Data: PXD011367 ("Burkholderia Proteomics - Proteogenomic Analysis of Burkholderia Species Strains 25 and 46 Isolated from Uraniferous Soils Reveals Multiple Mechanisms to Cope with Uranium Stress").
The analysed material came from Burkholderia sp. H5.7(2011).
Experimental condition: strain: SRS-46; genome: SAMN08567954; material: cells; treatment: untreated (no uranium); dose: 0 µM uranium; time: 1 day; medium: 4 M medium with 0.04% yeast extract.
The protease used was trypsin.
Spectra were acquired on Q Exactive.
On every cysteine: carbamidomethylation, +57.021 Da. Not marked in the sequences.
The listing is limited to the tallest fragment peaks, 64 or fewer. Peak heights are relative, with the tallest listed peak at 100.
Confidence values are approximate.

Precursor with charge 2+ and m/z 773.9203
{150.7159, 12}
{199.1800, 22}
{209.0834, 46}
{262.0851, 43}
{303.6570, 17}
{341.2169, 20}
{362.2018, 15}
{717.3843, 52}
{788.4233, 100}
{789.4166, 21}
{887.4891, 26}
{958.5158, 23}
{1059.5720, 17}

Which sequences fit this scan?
{"IINM(+15.99)TAVAAANVNTK": "confident, 99%"}

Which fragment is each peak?
362.2018 = y(3); 717.3843 = y(7); 788.4233 = y(8); 887.4891 = y(9); 958.5158 = y(10); 1059.5720 = y(11); 341.2169 = b(3); 199.1800 = a(2); 262.0851 = int. NM(+15.99)